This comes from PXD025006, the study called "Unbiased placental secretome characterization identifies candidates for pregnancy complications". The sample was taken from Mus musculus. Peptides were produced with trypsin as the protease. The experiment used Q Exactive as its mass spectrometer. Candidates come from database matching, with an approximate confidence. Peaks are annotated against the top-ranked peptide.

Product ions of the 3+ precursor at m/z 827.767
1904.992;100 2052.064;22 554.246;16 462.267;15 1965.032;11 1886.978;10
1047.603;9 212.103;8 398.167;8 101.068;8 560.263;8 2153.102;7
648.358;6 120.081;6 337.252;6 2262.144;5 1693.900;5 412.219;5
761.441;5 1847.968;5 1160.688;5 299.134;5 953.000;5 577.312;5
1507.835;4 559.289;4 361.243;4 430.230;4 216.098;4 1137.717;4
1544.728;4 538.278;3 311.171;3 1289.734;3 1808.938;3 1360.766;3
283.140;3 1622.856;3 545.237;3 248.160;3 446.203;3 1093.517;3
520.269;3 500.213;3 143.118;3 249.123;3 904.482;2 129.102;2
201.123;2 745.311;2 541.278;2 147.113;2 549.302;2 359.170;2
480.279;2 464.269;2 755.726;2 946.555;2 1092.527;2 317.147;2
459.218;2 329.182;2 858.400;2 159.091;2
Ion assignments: 147.11: y1 +K, 248.16: y2 +T, 361.24: y3 +L, 577.31: y5 +TD, 648.36: y6 +A, 761.44: y7 +L, 946.56: y8 +K[Carbamidomethyl], 1047.60: y9 +T, 1160.69: y10 +I, 1289.73: y11 +E, 1360.77: y12 +A, 1507.84: y13 +F, 1622.86: y14 +D, 1693.90: y15 +A, 904.48: y16 2+ +N, 2052.06: y18 +FP, 2153.10: y19 +T, 201.12: b2 +LS, 329.18: b3 +Q, 430.23: b4 +T, 1904.99: b17, 953.00: b17 2+, 129.10: y1-H2O, 311.17: b3-H2O, 412.22: b4-H2O, 559.29: b5-H2O, 1886.98: b17-H2O, 212.10: internal PN, 216.10: internal SQ, 249.12: internal TF, 283.14: internal PNA, 299.13: internal SQT-H2O, 317.15: internal SQT, 359.17: internal FPN, 398.17: internal PNAD, 545.24: internal PNADF, 120.08: Imm-F
Proposed peptides:
  LSQTFPNADFAEITK[Carbamidomethyl]LATDLTK | probable
Modifications: carbamidomethylation on K15
Intensity explained: 69%
Backbone bonds with an ion: 18 of 21
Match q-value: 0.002
Neutral mass: 2480.279 Da